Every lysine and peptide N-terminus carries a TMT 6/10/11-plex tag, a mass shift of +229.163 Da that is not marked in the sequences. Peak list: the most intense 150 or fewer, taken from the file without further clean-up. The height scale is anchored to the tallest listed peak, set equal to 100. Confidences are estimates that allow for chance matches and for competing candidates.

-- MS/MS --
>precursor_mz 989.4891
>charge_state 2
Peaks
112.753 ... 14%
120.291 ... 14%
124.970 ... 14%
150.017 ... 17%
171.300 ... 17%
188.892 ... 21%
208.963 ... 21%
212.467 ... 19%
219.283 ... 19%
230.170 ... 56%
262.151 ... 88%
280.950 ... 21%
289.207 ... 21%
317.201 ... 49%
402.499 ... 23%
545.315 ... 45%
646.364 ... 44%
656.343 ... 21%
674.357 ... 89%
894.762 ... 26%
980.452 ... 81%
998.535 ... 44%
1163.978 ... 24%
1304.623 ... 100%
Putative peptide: SVEEPVQPGGTGFSDSR
P(correct): 0.90
Modified residues: only the fixed ones
Molecular formula: C81[13C]4H133N22[15N]O31
Calculated mass: 1976.9642 Da
Intensity explained: 72%
Bonds covered: 5 of 16
Observed mass: 1976.964 Da
Peak assignments:
230.17: whole tag
262.15: y2
289.21: a1
317.20: b1
545.32: b3
646.36: a4
656.34: b4-H2O
674.36: b4
980.45: y10
998.54: b7
1304.62: y13

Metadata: Sample origin: Canis lupus familiaris. Experimental condition: strain: MDCK-II. Digestion enzyme: trypsin. Instrument used: Orbitrap Fusion Lumos.